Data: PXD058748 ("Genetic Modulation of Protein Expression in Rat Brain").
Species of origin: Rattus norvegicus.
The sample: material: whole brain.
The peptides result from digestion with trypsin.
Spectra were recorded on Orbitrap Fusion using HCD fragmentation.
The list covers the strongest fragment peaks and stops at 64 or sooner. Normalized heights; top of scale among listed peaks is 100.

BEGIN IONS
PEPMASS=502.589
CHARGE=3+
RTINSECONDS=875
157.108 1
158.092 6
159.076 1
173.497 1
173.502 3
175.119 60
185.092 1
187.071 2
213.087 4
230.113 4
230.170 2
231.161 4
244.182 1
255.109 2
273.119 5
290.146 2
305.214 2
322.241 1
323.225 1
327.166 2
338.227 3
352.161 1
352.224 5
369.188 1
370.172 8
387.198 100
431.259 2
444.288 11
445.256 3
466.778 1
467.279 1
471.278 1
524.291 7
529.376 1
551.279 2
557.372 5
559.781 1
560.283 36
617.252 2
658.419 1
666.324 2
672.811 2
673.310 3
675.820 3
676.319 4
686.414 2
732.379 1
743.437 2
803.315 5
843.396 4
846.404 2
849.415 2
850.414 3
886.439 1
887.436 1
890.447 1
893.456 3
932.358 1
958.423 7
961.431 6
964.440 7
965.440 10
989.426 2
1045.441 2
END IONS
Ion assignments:
y1-18 157.108
y1-17 158.092
internal-EG-28 159.076
y1 175.119
internal-DP-28 185.092
internal-EG 187.071
internal-DP 213.087
b1^2+ 231.161
y2-17 273.119
y2 290.146
cleaved tag 305.214
b3^2+ 352.224
y3-18 369.188
y3-17 370.172
y3 387.198
b5^2+ 445.256
b7-18^2+ 551.279
b2-17 557.372
b7^2+ 560.283
y5 617.252
b9^2+ 666.324
b3-17 686.414
b4-17 743.437
y7 803.315
y8 932.358
y9 1045.441
Call: (tmtpro)-RLEGEDDPDR
Match probability: 99%
Alternatives: none in contention
Modified residues: a TMTpro tag on the N-terminus
Theoretical neutral mass: 1504.7442 Da
Cleavages seen: 7 of 9
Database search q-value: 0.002
Taxon: Rattus norvegicus